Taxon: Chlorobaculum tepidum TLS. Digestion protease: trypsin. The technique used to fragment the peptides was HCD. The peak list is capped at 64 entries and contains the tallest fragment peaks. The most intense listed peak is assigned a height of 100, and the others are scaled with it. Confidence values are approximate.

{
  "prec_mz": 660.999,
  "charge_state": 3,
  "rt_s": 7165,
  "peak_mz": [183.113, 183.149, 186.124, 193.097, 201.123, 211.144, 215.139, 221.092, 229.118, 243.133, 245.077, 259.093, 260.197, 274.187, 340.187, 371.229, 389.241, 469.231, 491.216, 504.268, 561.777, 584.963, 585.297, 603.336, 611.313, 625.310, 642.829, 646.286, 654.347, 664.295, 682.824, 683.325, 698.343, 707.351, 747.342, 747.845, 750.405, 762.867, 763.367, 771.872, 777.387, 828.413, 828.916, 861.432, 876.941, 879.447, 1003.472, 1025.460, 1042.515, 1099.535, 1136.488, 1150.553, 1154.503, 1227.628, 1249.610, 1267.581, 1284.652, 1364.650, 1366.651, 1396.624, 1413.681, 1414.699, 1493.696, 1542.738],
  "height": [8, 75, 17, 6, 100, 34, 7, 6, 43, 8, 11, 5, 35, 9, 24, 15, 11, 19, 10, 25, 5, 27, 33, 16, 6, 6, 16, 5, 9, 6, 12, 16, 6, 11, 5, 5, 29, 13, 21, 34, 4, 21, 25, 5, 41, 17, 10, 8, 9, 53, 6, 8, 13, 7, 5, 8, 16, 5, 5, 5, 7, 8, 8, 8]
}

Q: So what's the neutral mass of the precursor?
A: The calculation (m/z − 1.00728) × 3 returns 1979.975 Da.

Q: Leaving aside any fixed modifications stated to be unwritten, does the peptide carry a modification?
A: No reportable modification.

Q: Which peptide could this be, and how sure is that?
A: VEPLEEGKGYEFVDEIK
Reliability: 0.99

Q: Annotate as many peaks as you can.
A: internal PL-CO 183.149, internal GK 186.124, internal GY-CO 193.097, a_2 201.123, internal PL 211.144, internal LE-CO 215.139, internal GY 221.092, b_2 229.118, internal LE 243.133, internal DE 245.077, internal EE 259.093, y_2 260.197, internal EPL 340.187, y_3-H2O 371.229, y_3 389.241, internal EPLE 469.231, internal EFVD 491.216, y_4 504.268, y_15+++ 584.963, y_15+++ 13C 585.297, y_5 603.336, y_11++ 642.829, internal PLEEGK 654.347, y_12-H2O++ 698.343, y_12++ 707.351, y_6 750.405, y_13-H2O++ 762.867, y_13-H2O++ 13C 763.367, y_13++ 771.872, y_14++ 828.413, y_14++ 13C 828.916, y_7-H2O 861.432, y_15++ 876.941, y_7 879.447, y_8 1042.515, y_9 1099.535, y_10 1227.628, y_11 1284.652, y_13 1542.738